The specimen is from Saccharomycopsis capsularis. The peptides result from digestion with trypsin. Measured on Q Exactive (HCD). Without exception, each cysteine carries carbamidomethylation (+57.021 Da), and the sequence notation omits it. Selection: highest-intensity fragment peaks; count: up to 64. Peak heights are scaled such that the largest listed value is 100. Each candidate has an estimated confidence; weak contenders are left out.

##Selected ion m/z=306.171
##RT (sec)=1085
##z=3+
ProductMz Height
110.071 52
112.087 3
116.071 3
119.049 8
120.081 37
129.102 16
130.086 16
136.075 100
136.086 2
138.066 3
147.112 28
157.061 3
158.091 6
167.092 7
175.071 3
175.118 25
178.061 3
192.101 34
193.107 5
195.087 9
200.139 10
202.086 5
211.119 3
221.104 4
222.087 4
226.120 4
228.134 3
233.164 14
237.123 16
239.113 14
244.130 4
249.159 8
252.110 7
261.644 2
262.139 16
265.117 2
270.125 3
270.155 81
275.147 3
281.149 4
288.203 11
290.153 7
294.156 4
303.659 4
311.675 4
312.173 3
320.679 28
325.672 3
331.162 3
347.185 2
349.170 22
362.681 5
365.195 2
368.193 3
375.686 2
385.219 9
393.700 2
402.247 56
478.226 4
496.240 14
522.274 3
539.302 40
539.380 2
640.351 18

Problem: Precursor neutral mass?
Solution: Applying (m/z − 1.00728) × 3 yields 915.491 Da.

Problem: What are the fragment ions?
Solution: 110.071 imm. H, 112.087 imm. R-NH3, 136.075 imm. Y, 158.091 y1-NH3, 175.118 y1, 200.139 int. NI-CO, 211.119 int. TH-CO, 221.104 int. TH-H2O, 228.134 int. NI, 237.123 int. YT-CO, 239.113 int. TH, 249.159 a2, 252.110 int. HN, 261.644 y4-NH3²⁺, 265.117 int. YT, 270.155 y4²⁺, 288.203 y2, 311.675 y5-H2O²⁺, 320.679 y5²⁺, 365.195 int. HNI, 385.219 y3-NH3, 393.700 y6-NH3²⁺, 402.247 y3, 522.274 y4-NH3, 539.302 y4, 640.351 y5

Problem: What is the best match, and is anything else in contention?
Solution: LYTHNIR
Est. probability: 99%

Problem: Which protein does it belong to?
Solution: Endonuclease/exonuclease/phosphatase domain-containing protein (DASC09_039180, A0AAV5QP68, Saccharomycopsis crataegensis), residues 52 to 58.

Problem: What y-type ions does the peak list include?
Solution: y1, y2, y3, y4 and y5.